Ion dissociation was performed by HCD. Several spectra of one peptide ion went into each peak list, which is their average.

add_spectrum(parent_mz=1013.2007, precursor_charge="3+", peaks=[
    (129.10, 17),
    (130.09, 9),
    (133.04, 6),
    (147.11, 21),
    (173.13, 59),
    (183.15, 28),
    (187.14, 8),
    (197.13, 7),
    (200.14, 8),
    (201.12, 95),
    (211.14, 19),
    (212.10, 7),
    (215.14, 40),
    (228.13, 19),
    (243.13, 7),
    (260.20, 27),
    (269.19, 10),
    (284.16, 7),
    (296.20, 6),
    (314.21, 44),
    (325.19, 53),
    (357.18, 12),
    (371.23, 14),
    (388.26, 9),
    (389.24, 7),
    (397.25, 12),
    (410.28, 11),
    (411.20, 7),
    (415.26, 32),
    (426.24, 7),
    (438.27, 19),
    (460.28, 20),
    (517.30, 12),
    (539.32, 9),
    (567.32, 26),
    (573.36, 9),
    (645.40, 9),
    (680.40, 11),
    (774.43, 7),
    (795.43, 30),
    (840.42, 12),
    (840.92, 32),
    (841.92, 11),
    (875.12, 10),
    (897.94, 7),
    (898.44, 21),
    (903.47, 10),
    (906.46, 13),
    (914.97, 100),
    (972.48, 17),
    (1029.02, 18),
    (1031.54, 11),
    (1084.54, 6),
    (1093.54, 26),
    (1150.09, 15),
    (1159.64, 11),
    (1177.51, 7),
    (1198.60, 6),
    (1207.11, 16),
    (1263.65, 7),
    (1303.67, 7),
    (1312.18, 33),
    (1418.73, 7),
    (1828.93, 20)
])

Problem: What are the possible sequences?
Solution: SLLTPLNLEIDPNAQC(+57.02)VKQEEKEQIK
ID confidence: 99%

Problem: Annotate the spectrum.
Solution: 147.11: y1, 260.20: y2, 388.26: y3, 517.30: y4, 645.40: y5, 774.43: y6, 903.47: y7, 1031.54: y8, 1159.64: y9, 1418.73: y11, 1828.93: y15, 914.97: y15^2+, 972.48: y16^2+, 1029.02: y17^2+, 1093.54: y18^2+, 1150.09: y19^2+, 1207.11: y20^2+, 1263.65: y21^2+, 1312.18: y22^2+, 201.12: b2, 314.21: b3, 415.26: b4, 129.10: y1-H2O, 130.09: y1-NH3, 371.23: y3-NH3, 906.46: y15-NH3^2+, 1084.54: y18-H2O^2+, 1198.60: y20-NH3^2+, 1303.67: y22-NH3^2+, 296.20: b3-H2O, 397.25: b4-H2O, 173.13: a2, 183.15: internal PL-CO, 187.14: internal LT-CO, 197.13: internal LT-H2O, 200.14: internal LN-CO, 211.14: internal PL, 212.10: internal PN, 215.14: internal LT, 228.13: internal LN, 243.13: internal LE, 325.19: internal PLN, 357.18: internal NLE, 411.20: internal PNAQ, 426.24: internal TPLN, 438.27: internal PLNL, 567.32: internal PLNLE, 680.40: internal PLNLEI, 133.04: immonium C(cam)

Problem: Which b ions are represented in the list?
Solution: b2, b3 and b4.

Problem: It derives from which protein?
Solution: Keratin, type II cuticular Hb3 (KRT83, P78385), residues 91 to 116 (not unique: other genes encoding it, 3).